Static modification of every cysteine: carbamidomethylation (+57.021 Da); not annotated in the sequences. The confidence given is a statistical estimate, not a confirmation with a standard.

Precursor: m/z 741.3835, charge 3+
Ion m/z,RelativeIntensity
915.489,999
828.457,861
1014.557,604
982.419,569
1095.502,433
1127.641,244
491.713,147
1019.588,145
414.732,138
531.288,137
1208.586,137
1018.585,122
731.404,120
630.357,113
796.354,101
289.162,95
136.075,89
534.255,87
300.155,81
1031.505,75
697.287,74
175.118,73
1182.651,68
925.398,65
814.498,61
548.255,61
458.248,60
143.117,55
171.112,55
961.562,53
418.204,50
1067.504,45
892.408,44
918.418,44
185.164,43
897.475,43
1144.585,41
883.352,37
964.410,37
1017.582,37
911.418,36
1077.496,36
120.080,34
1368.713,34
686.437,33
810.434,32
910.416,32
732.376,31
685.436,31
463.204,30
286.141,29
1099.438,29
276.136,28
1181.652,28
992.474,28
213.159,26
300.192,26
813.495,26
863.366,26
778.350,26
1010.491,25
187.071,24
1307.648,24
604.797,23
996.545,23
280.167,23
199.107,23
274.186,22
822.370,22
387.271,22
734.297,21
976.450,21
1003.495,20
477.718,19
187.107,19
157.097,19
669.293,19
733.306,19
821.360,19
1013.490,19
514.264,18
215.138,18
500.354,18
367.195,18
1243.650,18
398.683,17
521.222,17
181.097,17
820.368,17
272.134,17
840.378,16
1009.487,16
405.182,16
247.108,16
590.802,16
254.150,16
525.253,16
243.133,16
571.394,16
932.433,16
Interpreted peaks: 175.118 (y1) | 289.162 (y2) | 418.204 (y3) | 531.288 (y4) | 630.357 (y5) | 731.404 (y6) | 828.457 (y7) | 414.732 (y7²⁺) | 915.489 (y8) | 458.248 (y8²⁺) | 1014.557 (y9) | 1127.641 (y10) | 276.136 (b2) | 405.182 (b3) | 697.287 (b5) | 796.354 (b6) | 398.683 (b6²⁺) | 925.398 (b7) | 463.204 (b7²⁺) | 982.419 (b8) | 491.713 (b8²⁺) | 1095.502 (b9) | 548.255 (b9²⁺) | 1208.586 (b10) | 604.797 (b10²⁺) | 1307.648 (b11) | 272.134 (y2-NH3) | 514.264 (y4-NH3) | 897.475 (y8-H2O) | 996.545 (y9-H2O) | 778.350 (b6-H2O) | 918.418 (b8-CH4SO) | 964.410 (b8-H2O) | 1031.505 (b9-CH4SO) | 1077.496 (b9-H2O) | 1144.585 (b10-CH4SO) | 1243.650 (b11-CH4SO) | 669.293 (a5) | 1067.504 (a9) | 181.097 (internal-PT-H2O) | 185.164 (internal-LV-CO) | 187.071 (internal-EG) | 187.107 (internal-VS) | 199.107 (internal-PT) | 213.159 (internal-LV) | 215.138 (internal-LE-CO) | 243.133 (internal-LE) | 286.141 (internal-VEG) | 300.192 (internal-LVS) | 521.222 (internal-EEYV) | 136.075 (imm Y)
Ranked matches: {"M[Oxidation]KEEYVEGILVSPTVLENR": "high, 99%"}
Modified residues: oxidation on M1
Elemental formula: C97H160N24O33S
Calculated mass: 2221.1300 Da
Precursor error: -0.6 ppm
Matched intensity: 78%
Another precursor seems to contribute: LGEYGFQNALIVR (2+, m/z 740.40): 171.112 (b2) | 274.186 (y2) | 300.155 (b3) | 387.271 (y3) | 500.354 (y4) | 571.394 (y5) | 685.436 (y6) | 813.495 (y7) | 1017.582 (y9)

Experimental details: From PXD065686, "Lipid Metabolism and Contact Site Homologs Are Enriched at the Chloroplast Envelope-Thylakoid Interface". The biological material was derived from Lathyrus oleraceus. Conditions of this sample: material: chloroplast membrane fraction; extract: sucrose gradient membrane fraction, in-gel tryptic digest. Digestion protease: trypsin. Source instrument: Orbitrap Eclipse.